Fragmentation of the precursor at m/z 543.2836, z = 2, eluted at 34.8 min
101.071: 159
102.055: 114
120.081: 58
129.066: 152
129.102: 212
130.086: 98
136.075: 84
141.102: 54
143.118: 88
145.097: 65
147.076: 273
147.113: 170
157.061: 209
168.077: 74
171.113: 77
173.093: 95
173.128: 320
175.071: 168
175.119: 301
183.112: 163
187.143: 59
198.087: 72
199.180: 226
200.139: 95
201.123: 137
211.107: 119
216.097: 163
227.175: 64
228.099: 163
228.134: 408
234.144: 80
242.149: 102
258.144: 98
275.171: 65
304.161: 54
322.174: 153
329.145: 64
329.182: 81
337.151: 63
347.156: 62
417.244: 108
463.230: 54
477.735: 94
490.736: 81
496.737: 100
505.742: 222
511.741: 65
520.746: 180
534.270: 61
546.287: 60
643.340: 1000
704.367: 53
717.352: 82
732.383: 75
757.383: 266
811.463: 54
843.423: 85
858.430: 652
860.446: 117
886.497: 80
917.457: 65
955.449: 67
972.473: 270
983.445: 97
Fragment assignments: 175.119 -> y1 +R, 304.161 -> y2 +E, 417.244 -> y3 +L, 546.287 -> y4 +E, 643.340 -> y5 +P, 322.174 -> y5²⁺, 757.383 -> y6 +N, 858.430 -> y7 +T, 972.473 -> y8 +N, 228.134 -> b2 +IN, 329.182 -> b3 +T, 955.449 -> y8-NH3, 477.735 -> y8-H2O²⁺, 211.107 -> b2-NH3, 200.139 -> a2, 198.087 -> internal NT-H2O, 216.097 -> internal NT, 102.055 -> imm(E)
Interpretation: INTNPELER
Estimated confidence: 0.99
Modified residues: none
Monoisotopic mass: 1084.5513 Da
Precursor mass error: +1.3 ppm
Source protein: PWWP domain-containing protein (AXG93_3309s1480, A0A176W5S8)
Protein positions: 98-106

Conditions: Organism(s): Marchantia polymorpha. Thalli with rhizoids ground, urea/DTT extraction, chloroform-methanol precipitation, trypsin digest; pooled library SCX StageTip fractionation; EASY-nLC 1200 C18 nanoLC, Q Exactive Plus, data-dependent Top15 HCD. Experimental condition: run type: fraction series; material: thallus with rhizoids; pooled conditions: Tak-1, Tak-2, Mpfer-1, Mpmri-1; extract: strong cation exchange fractionation; fraction: SCX fraction 5. Cleavage enzyme: trypsin. Instrument: Q Exactive Plus; fragmentation: HCD.